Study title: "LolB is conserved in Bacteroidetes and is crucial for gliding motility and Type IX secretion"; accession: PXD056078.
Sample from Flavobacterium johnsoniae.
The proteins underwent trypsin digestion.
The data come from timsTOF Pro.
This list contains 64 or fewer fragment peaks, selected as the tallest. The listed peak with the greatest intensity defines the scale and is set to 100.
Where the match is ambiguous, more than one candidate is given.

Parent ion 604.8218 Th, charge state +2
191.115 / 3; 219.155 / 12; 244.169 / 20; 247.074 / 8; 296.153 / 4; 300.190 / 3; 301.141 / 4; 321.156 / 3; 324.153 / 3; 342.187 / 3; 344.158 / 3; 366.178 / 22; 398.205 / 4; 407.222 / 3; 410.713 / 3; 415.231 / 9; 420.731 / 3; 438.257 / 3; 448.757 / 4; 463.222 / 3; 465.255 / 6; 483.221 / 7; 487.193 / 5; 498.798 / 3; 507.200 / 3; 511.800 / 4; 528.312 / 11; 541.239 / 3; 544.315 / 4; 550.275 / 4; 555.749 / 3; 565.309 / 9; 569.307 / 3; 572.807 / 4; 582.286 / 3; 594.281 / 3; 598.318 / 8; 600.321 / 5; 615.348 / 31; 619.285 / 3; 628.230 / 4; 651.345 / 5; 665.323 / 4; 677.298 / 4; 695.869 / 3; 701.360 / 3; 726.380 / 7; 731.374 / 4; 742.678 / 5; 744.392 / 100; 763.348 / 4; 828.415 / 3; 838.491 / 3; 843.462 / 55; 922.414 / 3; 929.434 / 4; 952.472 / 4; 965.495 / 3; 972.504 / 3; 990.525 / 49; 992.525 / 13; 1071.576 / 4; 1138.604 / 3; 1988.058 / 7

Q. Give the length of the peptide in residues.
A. Number of residues: 11.

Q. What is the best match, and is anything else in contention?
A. AFFVESLGNPK - confident, 99%

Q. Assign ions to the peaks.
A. [(744.392, "y7"), (843.462, "y8"), (990.525, "y9"), (615.348, "y6"), (366.178, "b3"), (244.169, "y2"), (528.312, "y5"), (415.231, "y4"), (598.318, "y6-17"), (726.380, "y7-18"), (465.255, "b4"), (398.205, "y4-17"), (463.222, "internal-FVES"), (594.281, "b5"), (569.307, "y10^2+"), (191.115, "a2"), (972.504, "y9-18")]

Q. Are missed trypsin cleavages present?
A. Zero missed sites.